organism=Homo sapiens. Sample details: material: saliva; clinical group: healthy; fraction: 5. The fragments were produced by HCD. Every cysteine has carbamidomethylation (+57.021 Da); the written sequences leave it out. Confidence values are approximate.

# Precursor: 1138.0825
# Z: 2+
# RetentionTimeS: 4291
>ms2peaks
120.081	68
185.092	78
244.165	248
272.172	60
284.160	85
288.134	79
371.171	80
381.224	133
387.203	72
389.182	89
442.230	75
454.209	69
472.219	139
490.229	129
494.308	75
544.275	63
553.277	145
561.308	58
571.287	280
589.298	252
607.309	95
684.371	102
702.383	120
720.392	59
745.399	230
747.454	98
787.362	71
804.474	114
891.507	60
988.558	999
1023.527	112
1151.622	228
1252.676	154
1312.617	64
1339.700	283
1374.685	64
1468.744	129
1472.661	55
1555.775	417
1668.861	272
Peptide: FGTTTVISESTYPSGPGVLHPK
Probability: 0.99
Elemental formula: C103H159N25O33
Calculated monoisotopic mass: 2274.1532 Da
Explained intensity: 70%
Bond coverage: 13 of 21
Source protein: Desmoglein-1 (DSG1, Q02413)
Position in protein: 803-824
Neutral mass: 2274.150 Da
Peaks accounted for: y2 at 244.17; y3 at 381.22; y4 at 494.31; y7 at 747.45; y8 at 804.47; y9 at 891.51; y10 at 988.56; y11 at 1151.62; y12 at 1252.68; y13 at 1339.70; y14 at 1468.74; y15 at 1555.78; y16 at 1668.86; b6 at 607.31; b7 at 720.39; b3-18 at 288.13; b4-18 at 389.18; b5-18 at 490.23; b6-18 at 589.30; b7-18 at 702.38; internal PS at 185.09; imm(F) at 120.08